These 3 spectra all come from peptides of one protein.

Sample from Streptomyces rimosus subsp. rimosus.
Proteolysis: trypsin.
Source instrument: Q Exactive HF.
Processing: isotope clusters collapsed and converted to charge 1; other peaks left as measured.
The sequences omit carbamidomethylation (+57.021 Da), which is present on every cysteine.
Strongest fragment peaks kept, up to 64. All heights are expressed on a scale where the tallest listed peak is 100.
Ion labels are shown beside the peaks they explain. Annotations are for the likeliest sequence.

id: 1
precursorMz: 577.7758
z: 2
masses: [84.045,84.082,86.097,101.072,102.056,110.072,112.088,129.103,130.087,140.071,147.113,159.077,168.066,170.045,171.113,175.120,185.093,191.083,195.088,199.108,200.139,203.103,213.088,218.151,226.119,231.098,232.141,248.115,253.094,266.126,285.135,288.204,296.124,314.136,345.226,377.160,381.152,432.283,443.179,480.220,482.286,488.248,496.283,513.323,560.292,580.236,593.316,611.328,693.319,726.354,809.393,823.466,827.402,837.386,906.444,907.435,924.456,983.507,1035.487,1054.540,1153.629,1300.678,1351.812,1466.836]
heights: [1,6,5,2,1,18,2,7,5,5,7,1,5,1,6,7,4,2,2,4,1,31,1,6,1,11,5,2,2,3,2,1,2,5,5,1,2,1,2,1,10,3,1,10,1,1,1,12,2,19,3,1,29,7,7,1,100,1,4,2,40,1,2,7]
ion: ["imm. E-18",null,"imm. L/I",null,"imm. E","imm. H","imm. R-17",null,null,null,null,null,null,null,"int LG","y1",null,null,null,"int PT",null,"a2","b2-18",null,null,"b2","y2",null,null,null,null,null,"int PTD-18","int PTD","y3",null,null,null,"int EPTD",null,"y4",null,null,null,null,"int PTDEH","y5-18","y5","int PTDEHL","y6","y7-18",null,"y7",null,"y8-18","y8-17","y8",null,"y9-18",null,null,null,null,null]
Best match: TEPTDEHLGR
Match probability: 0.99
Close rivals: none found

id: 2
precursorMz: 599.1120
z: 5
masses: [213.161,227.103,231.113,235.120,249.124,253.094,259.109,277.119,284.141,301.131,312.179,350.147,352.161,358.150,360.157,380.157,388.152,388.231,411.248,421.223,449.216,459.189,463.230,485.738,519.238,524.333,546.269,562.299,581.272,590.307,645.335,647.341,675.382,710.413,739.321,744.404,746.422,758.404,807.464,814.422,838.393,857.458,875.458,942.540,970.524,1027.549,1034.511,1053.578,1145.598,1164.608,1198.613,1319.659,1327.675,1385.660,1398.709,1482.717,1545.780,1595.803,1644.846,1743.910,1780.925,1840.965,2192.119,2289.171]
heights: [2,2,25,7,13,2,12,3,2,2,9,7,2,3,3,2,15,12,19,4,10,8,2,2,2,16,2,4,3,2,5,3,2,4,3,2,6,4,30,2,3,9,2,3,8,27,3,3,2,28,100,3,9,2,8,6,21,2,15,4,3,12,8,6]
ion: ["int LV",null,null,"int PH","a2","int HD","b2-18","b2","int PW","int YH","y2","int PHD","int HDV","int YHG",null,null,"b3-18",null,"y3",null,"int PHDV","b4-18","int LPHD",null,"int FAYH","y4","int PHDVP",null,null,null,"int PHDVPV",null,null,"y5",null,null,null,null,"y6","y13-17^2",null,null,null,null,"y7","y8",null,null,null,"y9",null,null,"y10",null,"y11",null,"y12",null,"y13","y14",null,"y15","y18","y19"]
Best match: EFEALLPHDVPVVFAYHGYPWLVHR
Match probability: 0.99
Close rivals: none found

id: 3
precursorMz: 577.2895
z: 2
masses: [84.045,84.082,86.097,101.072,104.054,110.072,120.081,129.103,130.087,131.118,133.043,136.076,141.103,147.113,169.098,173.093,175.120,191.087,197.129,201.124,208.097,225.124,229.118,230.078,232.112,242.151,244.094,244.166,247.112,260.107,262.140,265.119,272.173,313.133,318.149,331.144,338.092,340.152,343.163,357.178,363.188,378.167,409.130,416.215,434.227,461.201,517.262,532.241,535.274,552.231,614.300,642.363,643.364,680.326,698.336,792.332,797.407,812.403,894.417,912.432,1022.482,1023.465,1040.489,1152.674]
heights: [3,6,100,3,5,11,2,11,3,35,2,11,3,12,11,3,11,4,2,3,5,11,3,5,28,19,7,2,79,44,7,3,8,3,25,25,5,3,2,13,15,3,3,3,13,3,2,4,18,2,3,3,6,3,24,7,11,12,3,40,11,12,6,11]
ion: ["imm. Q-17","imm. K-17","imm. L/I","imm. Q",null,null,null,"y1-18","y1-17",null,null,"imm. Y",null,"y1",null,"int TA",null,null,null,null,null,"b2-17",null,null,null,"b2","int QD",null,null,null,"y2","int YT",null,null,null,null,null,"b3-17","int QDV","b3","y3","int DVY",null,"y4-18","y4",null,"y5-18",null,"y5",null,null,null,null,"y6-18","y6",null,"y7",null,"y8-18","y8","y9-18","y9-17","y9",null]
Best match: LQDVYTATDK
Match probability: 0.99
Close rivals: none found

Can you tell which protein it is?
Probable phosphoketolase (xfp, A0ABY3YVD1).

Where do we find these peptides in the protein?
LQDVYTATDK (429-438), TEPTDEHLGR (444-453), EFEALLPHDVPVVFAYHGYPWLVHR (676-700).

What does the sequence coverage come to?
6% of the protein: 45 of 792 residues.